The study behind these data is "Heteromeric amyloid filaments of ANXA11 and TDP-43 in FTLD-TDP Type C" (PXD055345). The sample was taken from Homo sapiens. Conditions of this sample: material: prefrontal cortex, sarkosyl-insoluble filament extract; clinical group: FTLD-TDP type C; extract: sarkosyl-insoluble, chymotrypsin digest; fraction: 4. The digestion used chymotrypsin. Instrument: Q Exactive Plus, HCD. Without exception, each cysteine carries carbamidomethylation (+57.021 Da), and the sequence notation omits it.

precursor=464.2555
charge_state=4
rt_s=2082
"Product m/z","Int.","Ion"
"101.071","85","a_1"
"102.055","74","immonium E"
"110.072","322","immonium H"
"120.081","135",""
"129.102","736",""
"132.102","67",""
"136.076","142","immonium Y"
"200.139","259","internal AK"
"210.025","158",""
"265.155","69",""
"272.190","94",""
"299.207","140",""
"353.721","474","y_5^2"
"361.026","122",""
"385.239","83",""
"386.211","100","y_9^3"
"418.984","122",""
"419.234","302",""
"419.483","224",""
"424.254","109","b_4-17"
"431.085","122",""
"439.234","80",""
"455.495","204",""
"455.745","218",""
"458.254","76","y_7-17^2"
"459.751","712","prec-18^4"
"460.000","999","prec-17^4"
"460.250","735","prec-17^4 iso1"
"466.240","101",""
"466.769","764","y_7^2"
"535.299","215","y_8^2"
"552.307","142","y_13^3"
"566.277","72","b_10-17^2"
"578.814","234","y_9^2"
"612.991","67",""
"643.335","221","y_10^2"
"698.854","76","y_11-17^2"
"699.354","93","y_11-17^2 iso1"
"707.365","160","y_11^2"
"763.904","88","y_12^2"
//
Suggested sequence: QAKIQESHPELRRVY
Probability correct: 99%
Mods: none
Elemental formula: C81H132N26O24
Precursor error: +1.1 ppm
Source protein: Sideroflexin-1 (SFXN1, Q9H9B4)
Species: Homo sapiens
Measured neutral mass: 1852.993 Da